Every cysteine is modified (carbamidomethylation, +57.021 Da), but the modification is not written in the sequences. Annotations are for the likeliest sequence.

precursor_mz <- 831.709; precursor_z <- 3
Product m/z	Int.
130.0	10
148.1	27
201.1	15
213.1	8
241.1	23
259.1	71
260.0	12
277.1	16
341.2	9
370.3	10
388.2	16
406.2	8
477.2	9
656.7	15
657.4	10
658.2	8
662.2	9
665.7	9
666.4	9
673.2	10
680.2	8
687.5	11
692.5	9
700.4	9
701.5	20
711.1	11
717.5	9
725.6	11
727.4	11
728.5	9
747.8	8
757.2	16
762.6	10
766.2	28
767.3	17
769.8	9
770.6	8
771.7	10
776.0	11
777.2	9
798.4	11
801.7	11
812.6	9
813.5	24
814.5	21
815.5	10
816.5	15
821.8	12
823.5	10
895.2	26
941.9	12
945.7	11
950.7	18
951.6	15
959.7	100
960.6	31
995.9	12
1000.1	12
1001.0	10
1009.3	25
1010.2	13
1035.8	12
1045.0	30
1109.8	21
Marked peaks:
| m/z | ion |
|---|---|
| 148.1 | y1 +E |
| 277.1 | y2 +E |
| 406.2 | y3 +E |
| 477.2 | y4 +A |
| 341.2 | b3 +RAI |
| 727.4 | b6 +QEE |
| 701.5 | b13++ |
| 766.2 | b14++ +E |
| 895.2 | b16++ +EE |
| 959.7 | b17++ +E |
| 1009.3 | b18++ +V |
| 259.1 | y2-H2O |
| 388.2 | y3-H2O |
Candidates, best first:
- RAIQEESKESATAEEEEVAEEE - almost certain
Monoisotopic mass: 2492.1038 Da | Backbone bonds with an ion: 10 of 21 | From protein: Dense granule protein 5 (GRA5, Q07828) | Location: 99-120

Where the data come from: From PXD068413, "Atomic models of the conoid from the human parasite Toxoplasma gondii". Origin (species): Toxoplasma gondii. Proteins were digested with trypsin. Spectra were acquired on Orbitrap Eclipse. Expect fragment mass errors of up to 0.5 m/z.